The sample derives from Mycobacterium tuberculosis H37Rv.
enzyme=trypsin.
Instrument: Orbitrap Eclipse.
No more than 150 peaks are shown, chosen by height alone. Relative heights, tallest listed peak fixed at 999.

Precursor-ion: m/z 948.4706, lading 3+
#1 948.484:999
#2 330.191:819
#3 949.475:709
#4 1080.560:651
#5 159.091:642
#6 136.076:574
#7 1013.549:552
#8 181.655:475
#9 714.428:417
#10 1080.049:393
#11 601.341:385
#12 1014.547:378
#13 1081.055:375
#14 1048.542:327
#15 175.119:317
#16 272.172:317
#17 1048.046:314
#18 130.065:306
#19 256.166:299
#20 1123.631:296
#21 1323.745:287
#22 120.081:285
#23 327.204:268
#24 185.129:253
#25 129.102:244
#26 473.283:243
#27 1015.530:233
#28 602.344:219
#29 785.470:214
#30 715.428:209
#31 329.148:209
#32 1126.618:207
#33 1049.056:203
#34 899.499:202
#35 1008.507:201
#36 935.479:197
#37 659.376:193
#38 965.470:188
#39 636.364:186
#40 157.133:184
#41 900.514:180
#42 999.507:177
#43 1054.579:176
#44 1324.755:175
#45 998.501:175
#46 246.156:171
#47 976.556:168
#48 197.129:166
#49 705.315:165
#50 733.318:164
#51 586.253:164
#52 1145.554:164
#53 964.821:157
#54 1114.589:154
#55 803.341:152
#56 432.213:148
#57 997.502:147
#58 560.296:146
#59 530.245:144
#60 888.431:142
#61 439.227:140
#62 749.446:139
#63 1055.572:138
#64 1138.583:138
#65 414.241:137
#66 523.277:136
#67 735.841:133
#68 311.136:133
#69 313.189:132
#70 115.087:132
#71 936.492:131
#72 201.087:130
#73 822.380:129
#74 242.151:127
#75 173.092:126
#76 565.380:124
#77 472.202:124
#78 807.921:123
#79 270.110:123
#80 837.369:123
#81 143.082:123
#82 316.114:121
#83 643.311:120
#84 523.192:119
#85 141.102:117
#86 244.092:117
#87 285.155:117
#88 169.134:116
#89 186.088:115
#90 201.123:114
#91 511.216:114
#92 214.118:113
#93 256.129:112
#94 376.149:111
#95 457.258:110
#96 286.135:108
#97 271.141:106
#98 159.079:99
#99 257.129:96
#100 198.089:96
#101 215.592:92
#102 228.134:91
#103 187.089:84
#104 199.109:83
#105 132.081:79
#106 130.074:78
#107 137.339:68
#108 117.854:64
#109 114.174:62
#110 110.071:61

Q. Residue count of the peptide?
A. 26 residues.

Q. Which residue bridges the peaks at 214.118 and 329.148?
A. Peak-to-peak difference 115.030; matches aspartate (D), residue mass 115.027.

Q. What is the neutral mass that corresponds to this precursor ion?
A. First m/z − 1.00728, then × 3: 2842.390 Da.

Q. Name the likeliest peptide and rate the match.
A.
* AAADEAGVPDYM[+15.9949]AELSIFQVLLNHPR, 99%

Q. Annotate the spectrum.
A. 110.071 immonium H, 115.087 a2, 120.081 immonium F, 136.076 immonium Y, 143.082 b2, 175.119 y1, 214.118 b3, 228.134 int. AGV, 272.172 y2, 311.136 b4-H2O, 316.114 int. ADE, 329.148 b4, 376.149 int. PDY, 511.216 b6-H2O, 523.277 y4, 586.253 b7, 636.364 y5, 749.446 y6, 976.556 y8, 1048.046 y18-CH4SO++, 1048.542 y18-CH4SO++ isotope, 1080.049 y18++, 1080.560 y18++ isotope, 1081.055 y18++ 2nd isotope, 1123.631 y9, 1323.745 y11, 1324.755 y11 isotope

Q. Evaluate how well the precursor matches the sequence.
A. The calculated m/z equals 948.4726; accordingly, the error equals -2.1 ppm.

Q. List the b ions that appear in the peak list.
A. b2, b3, b4 and b7.

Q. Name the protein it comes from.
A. Conserved protein (Rv1531, O53905), residues 16 to 41.